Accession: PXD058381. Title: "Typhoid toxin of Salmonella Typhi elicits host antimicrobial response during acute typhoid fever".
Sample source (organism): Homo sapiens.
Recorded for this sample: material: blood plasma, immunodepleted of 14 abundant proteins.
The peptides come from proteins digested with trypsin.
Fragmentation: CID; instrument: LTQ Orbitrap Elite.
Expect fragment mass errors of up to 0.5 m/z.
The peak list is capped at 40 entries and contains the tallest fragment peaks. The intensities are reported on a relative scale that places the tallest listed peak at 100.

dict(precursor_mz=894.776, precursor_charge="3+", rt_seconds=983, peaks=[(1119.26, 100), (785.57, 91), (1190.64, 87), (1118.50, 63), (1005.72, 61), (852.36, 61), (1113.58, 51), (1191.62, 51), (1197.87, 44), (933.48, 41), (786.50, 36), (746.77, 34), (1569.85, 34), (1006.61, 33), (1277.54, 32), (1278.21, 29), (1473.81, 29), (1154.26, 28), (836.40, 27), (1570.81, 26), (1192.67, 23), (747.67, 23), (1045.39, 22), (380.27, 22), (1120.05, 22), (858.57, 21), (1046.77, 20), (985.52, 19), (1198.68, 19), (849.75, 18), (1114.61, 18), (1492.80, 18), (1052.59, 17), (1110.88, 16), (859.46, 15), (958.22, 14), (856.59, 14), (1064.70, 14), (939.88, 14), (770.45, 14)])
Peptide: KC[Carbamidomethyl]SAPEPSQKPPGKPC[Carbamidomethyl]PGLAYEQR
How sure: probable
Modified residues: carbamidomethylation on C2 and carbamidomethylation on C16
Molecular formula: C115H184N34O36S2
Calculated monoisotopic mass: 2681.3054 Da
Intensity explained: 59%
Cleavages seen: 11 of 23
Protein: Properdin (CFP, P27918)
Organism: Homo sapiens
Order not shown by the fragments: P5-E6, S8-Q9, P11-K14, P15-C16, G18-R24
Assignments:
770.45,b7
785.57,y14^2
836.40,y7
849.75,y15^2
852.36,y23^3
933.48,y8
985.52,b9
1005.72,y18^2
1113.58,b10
1114.61,b10 isotope
1118.50,y20^2
1154.26,y21^2
1190.64,y10
1191.62,y10 isotope
1197.87,y22^2
1277.54,y23^2
1492.80,b14
1569.85,y14
1570.81,y14 isotope